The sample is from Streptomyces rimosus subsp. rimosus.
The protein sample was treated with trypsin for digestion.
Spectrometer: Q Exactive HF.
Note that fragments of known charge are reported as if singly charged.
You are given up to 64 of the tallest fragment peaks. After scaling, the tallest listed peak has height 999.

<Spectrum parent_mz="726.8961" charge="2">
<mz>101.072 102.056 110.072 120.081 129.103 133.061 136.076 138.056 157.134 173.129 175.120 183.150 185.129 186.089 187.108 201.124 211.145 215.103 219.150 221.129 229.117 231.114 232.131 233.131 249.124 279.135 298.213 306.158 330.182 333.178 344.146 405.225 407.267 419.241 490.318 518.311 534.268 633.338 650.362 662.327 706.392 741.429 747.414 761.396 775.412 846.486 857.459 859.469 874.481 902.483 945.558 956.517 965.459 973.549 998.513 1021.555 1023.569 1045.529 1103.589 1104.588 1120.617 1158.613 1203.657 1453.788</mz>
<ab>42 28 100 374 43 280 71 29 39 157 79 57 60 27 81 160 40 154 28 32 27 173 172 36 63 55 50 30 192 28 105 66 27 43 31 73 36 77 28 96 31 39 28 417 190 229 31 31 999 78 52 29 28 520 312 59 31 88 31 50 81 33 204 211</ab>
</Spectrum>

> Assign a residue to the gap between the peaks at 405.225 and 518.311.
The residue matching the gap of 113.086 is leucine or isoleucine (L/I), residue mass 113.084.

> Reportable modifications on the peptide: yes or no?
Negative.

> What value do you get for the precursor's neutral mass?
1451.778 Da, the result of (m/z minus 1.00728) times 2.

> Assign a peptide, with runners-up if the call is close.
VPAHIDQIVFTVN
ID confidence: 0.99
Competing matches: n/a

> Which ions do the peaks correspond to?
immonium Q 101.072, immonium H 110.072, immonium F 120.081, y1 133.061, internal TV-28 173.129, internal TV 201.124, y2-17 215.103, internal FT-28 221.129, internal ID 229.117, internal FT-18 231.114, y2 232.131, internal FT 249.124, internal PAH 306.158, y3 333.178, b4 405.225, internal PAHI 419.241, a5 490.318, b5 518.311, internal PAHID 534.268, b6 633.338, internal PAHIDQ 662.327, b7 761.396, a8 846.486, b8-17 857.459, b8 874.481, a9 945.558, b9-17 956.517, b9 973.549, b10-17 1103.589, b10 1120.617, b11-18 1203.657